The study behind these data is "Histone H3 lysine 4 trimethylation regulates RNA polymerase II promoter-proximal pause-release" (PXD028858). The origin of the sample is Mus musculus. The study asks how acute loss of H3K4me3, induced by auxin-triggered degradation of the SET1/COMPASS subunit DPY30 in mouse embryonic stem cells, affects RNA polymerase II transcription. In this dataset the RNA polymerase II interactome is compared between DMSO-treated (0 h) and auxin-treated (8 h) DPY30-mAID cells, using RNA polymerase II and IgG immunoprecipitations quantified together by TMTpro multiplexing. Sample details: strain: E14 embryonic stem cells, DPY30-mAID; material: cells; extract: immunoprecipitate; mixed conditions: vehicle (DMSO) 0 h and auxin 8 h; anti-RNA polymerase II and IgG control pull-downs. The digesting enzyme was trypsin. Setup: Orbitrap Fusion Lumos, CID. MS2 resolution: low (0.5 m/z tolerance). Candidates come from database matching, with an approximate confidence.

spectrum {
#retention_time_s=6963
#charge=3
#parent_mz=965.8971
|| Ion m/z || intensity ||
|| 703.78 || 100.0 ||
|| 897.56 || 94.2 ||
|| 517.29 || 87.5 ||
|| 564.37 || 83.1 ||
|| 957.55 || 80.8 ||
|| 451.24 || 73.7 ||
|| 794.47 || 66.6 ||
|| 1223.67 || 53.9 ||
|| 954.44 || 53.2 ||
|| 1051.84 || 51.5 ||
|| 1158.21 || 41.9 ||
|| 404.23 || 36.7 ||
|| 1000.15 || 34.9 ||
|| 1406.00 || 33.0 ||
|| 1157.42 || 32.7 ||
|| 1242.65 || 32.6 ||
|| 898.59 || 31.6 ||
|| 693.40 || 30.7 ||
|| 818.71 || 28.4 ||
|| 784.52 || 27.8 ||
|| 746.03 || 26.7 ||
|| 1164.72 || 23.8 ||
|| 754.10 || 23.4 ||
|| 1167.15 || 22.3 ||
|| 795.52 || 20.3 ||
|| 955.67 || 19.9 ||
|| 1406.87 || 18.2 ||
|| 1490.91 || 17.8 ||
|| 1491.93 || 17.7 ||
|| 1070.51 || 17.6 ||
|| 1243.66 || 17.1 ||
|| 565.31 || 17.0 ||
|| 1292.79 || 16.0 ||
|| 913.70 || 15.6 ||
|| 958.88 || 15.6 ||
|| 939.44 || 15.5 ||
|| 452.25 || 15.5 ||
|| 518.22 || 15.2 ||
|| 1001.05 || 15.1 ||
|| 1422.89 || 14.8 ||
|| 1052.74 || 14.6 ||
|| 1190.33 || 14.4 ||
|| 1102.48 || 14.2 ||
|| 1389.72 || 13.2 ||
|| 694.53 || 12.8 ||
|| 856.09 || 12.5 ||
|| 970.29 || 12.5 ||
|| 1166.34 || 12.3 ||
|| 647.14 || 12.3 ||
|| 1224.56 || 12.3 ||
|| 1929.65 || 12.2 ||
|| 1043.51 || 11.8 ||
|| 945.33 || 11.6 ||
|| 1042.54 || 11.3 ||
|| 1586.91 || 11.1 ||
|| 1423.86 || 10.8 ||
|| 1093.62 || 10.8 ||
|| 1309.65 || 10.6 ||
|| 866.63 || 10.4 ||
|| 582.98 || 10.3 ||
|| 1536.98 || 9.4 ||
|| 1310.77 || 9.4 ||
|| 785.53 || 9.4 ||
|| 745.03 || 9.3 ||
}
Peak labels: 451.24 = y1 +K(tmtpro), 564.37 = y2 +L, 693.40 = y3 +E, 794.47 = y4 +T, 957.55 = y5 +Y, 1070.51 = y6 +I, 1242.65 = y8 +GD, 1389.72 = y9 +M(ox), 746.03 = y10(2+) +T, 866.63 = y12(2+) +QI, 1000.15 = y15(2+) +GPL, 1190.33 = y19(2+), 404.23 = b1 +(tmtpro)-V, 517.29 = b2 +L, 784.52 = b5 +PGL, 897.56 = b6 +L, 954.44 = b7 +G, 1164.72 = b9 +PL, 582.98 = b9(2+), 1292.79 = b10 +Q, 647.14 = b10(2+), 1406.00 = b11 +I, 703.78 = b11(2+), 754.10 = b12(2+) +T, 856.09 = b14(2+) +M(ox)G, 913.70 = b15(2+) +D, 970.29 = b16(2+) +I, 1051.84 = b17(2+) +Y, 1102.48 = b18(2+) +T, 1223.67 = b20(2+) +EL, 939.44 = y5-H2O, 745.03 = b12-H2O(2+), 818.71 = b13-H2O(2+), 1042.54 = b17-H2O(2+), 452.25 = y1+i, 518.22 = b2+i, 565.31 = y2+i, 694.53 = y3+i, 785.53 = b5+i, 795.52 = y4+i, 898.59 = b6+i, 1243.66 = y8+i, 1406.87 = b11+i
Plausible peptides:
1. (tmtpro)-VLPGLLGPLQITM(ox)GDIYTELK(tmtpro), secure, 99%
Modified residues: a TMTpro tag on the N-terminus, oxidation on M13 and a TMTpro tag on K21 | Chemical formula: C121[13C]14H225N25[15N]4O37S | Bonds covered: 17 of 20 | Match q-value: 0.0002 | Protein match: Putative RNA polymerase II subunit B1 CTD phosphatase Rpap2 (Rpap2, Q8VC34) | Residues whose order the peaks leave open: P3-L5, P8-L9